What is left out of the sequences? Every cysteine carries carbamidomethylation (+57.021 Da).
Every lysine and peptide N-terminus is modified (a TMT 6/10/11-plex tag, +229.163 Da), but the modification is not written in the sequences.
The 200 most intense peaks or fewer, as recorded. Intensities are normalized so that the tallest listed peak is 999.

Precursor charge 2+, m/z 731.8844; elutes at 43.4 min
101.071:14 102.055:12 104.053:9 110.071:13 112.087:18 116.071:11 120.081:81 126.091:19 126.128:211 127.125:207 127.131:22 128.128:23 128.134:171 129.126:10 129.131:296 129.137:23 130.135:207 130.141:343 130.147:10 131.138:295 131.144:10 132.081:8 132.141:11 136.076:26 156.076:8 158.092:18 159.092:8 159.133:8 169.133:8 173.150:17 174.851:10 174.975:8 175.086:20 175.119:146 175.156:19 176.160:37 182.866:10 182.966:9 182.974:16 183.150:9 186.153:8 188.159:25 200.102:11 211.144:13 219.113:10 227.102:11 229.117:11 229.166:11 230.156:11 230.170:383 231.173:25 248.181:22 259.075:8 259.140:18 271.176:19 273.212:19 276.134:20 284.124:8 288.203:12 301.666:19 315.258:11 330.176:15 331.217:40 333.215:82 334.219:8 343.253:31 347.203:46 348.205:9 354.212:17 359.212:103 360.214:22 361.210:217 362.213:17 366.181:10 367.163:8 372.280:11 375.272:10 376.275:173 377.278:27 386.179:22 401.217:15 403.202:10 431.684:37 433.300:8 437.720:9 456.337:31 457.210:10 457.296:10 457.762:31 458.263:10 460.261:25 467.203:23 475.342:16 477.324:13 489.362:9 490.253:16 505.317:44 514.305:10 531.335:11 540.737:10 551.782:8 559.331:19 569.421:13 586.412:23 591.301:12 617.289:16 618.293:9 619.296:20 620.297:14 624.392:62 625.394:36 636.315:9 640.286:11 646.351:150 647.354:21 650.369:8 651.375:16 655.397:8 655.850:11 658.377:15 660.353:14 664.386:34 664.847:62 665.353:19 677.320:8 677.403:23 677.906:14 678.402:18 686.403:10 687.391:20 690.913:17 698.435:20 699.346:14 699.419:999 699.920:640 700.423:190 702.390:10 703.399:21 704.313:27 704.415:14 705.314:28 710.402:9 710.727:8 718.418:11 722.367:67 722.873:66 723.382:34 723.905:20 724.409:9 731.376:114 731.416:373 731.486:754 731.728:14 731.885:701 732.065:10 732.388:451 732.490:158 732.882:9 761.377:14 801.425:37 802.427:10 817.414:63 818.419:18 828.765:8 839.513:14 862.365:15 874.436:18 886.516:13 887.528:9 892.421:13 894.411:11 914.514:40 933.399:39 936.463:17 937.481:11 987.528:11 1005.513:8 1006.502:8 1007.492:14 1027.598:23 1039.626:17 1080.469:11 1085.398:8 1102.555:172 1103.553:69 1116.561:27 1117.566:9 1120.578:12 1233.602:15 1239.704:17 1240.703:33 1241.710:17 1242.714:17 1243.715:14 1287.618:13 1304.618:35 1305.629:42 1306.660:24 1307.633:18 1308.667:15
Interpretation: MPLMDGLEATR - tentative, 55%; alternatively MPIMDGLEATR - tentative, 40%
The I/L forms fit the peaks equally well.
Observed mass: 1461.754 Da
Marked peaks, taking the likeliest candidate: 175.119 y1, 347.203 y3, 646.351 y6, 761.377 y7, 892.421 y8, 1102.555 y10, 551.782 y10^2, 361.210 b1, 702.390 b4, 817.414 b5, 874.436 b6, 987.528 b7, 1116.561 b8, 158.092 y1-NH3, 259.140 y2-NH3, 330.176 y3-NH3, 333.215 a1, 731.885 prec^2, 457.210 internal PLMD, 102.055 immonium E, 104.053 immonium M, 112.087 immonium R-NH3, 230.170 whole tag, 126.128 reporter, 127.125 reporter, 127.131 reporter, 128.128 reporter, 128.134 reporter, 129.126 reporter, 129.131 reporter, 129.137 reporter, 130.135 reporter, 130.141 reporter, 130.147 reporter, 131.138 reporter, 131.144 reporter, 132.141 reporter iso1, 231.173 whole tag iso1, 334.219 a1 iso1, 348.205 y3 iso1, 362.213 b1 iso1, 647.354 y6 iso1, 732.388 prec^2 iso1, 818.419 b5 iso1, 1103.553 y10 iso1, 1117.566 b8 iso1

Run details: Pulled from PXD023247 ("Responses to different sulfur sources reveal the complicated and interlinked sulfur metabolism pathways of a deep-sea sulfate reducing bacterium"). Organism(s): Oceanidesulfovibrio marinus. Experimental condition: run type: fraction series; strain: CS1; material: cells. The sample was digested using trypsin. Which instrument and fragmentation? Q Exactive Plus and HCD.